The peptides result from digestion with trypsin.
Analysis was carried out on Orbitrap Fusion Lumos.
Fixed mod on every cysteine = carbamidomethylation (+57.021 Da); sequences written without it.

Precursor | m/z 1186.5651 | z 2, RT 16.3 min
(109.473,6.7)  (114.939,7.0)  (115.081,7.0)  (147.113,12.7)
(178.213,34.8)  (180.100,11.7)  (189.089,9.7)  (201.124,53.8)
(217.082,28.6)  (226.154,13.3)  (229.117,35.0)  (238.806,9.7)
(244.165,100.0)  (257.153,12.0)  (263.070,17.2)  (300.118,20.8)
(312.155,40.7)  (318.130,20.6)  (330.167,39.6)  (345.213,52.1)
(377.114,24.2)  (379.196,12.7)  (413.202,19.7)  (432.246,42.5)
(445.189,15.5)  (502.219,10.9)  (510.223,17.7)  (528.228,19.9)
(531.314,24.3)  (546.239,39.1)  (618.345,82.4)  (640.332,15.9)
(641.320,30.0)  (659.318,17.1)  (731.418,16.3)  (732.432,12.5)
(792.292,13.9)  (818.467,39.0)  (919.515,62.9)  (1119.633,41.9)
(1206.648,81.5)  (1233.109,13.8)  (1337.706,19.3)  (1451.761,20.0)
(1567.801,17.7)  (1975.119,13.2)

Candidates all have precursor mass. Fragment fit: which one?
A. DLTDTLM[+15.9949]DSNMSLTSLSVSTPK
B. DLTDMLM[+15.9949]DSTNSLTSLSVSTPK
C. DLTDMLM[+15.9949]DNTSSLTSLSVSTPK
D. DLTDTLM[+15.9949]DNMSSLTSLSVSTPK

It is D, DLTDTLM[+15.9949]DNMSSLTSLSVSTPK. Counting the matched b and y ions gives 16 for A, 13 for B, 14 for C and 18 for D.

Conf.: 0.98
Interpreted peaks: y_1 = 147.113 | TS internal = 189.089 | a_2 = 201.124 | TD internal = 217.082 | y_2-H2O = 226.154 | b_2 = 229.117 | y_2 = 244.165 | M[+15.9949]D internal = 263.070 | TDT-H2O internal = 300.118 | b_3-H2O = 312.155 | TDT internal = 318.130 | b_3 = 330.167 | y_3 = 345.213 | M[+15.9949]DN internal = 377.114 | y_4 = 432.246 | b_4 = 445.189 | b_5-H2O = 528.228 | y_5 = 531.314 | b_5 = 546.239 | y_6 = 618.345 | b_6-H2O = 641.320 | b_6 = 659.318 | y_7 = 731.418 | y_8 = 818.467 | y_9 = 919.515 | y_11 = 1119.633 | y_12 = 1206.648 | y_13 = 1337.706 | y_14 = 1451.761